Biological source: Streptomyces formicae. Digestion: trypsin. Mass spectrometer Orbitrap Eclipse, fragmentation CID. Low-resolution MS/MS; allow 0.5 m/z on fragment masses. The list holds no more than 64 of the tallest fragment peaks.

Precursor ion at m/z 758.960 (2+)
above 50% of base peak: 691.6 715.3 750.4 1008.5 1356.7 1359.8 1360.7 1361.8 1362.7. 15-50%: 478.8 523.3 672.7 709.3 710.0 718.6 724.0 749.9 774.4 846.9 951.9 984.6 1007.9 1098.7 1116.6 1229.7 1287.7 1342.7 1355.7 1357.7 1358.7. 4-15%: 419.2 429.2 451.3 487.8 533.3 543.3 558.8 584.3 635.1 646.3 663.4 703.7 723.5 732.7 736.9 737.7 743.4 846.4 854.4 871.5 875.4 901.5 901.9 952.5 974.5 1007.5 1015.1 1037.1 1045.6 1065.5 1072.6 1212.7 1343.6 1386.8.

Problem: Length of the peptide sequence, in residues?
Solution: Its length is 11 residues.

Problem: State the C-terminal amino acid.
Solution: R = arginine.

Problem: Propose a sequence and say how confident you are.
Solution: [+304.2071]-NNLQTVAALLR, probability 0.99

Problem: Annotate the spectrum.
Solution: 749.9 [prec-H2O 2+], 1342.7 [b10], 1098.7 [y10], 1229.7 [b9], 1116.6 [b8], 774.4 [b4], 984.6 [y9], 743.4 [y7], 646.3 [b3], 1045.6 [b7], 974.5 [b6], 533.3 [b2], 1212.7 [b9-NH3], 871.5 [y8], 543.3 [y5], 875.4 [b5], 419.2 [b1], 1343.6 [b10 13C], 854.4 [y8-NH3]

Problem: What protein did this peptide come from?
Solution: histidine kinase (KY5_5367, A0A291QG16), residues 297 to 307 (shared; other genes: 1).